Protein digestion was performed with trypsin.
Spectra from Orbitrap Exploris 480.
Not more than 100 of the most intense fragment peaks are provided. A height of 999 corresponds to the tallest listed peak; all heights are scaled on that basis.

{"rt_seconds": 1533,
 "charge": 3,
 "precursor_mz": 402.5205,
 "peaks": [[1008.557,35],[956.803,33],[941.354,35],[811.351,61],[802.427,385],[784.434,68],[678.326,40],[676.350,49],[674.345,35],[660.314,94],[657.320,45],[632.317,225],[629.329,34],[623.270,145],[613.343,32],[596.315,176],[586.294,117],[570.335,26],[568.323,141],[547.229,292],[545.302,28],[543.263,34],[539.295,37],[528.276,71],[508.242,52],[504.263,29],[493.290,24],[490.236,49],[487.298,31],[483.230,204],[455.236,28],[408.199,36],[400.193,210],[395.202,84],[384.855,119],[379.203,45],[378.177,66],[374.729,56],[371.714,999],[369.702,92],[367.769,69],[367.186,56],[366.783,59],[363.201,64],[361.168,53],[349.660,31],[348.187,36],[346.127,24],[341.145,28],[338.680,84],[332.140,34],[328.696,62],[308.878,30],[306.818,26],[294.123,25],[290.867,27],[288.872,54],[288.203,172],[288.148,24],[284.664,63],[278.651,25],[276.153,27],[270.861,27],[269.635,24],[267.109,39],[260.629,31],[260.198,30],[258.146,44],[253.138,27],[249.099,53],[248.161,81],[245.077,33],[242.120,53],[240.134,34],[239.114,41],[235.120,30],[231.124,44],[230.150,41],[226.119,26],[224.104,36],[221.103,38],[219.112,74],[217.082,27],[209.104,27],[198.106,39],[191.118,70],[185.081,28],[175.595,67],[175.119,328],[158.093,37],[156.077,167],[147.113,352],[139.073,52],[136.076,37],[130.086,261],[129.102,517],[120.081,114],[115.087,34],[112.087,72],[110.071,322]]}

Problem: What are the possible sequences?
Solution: KEHSTDEMTK
P(correct): 99%

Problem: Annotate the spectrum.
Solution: {"129.10": "y1-H2O+", "147.11": "y1+", "110.07": "H immonium", "130.09": "y1-NH3+", "623.27": "y5+", "395.20": "b3+", "248.16": "y2+", "378.18": "b3-NH3+", "811.35": "y7+", "508.24": "y4+", "490.24": "y4-H2O+", "379.20": "y3+", "258.15": "b2+", "230.15": "a2+", "198.11": "b3++", "240.13": "b2-H2O+", "349.66": "b6++", "341.15": "b6-NH3++", "346.13": "int TDE"}

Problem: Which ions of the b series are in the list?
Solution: b2, b3 and b6.

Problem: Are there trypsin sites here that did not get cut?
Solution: 1, C-terminal to K1.

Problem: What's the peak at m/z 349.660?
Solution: Identity of m/z 349.660: b6++ - the first 6 residues (KEHSTD), charge 2+.